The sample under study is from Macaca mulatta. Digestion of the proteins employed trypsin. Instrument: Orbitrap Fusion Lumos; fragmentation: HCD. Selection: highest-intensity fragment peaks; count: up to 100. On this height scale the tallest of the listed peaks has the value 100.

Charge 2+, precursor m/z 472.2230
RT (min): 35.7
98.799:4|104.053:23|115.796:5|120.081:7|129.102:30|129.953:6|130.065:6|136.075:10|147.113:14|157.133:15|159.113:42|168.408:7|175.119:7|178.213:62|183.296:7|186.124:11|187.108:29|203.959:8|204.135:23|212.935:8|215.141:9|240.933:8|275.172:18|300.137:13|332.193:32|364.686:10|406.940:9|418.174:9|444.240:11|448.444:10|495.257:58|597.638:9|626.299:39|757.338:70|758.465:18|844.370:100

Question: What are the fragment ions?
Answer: 147.113 is y1 | 204.135 is y2 | 275.172 is y3 | 332.193 is y4 | 495.257 is y5 | 626.299 is y6 | 757.338 is y7 | 844.370 is y8 | 187.108 is b2 | 129.102 is y1-H2O | 186.124 is y2-H2O | 300.137 is b3-H2O | 159.113 is a2 | 104.053 is M immonium | 136.075 is Y immonium

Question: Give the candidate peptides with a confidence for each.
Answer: VSMMYGAGK
Reliability: 0.99

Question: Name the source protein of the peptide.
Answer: Serpin family A member 10 (SERPINA10, F7F6Y0), residues 265 to 273; the same sequence is also encoded elsewhere (other genes: 1).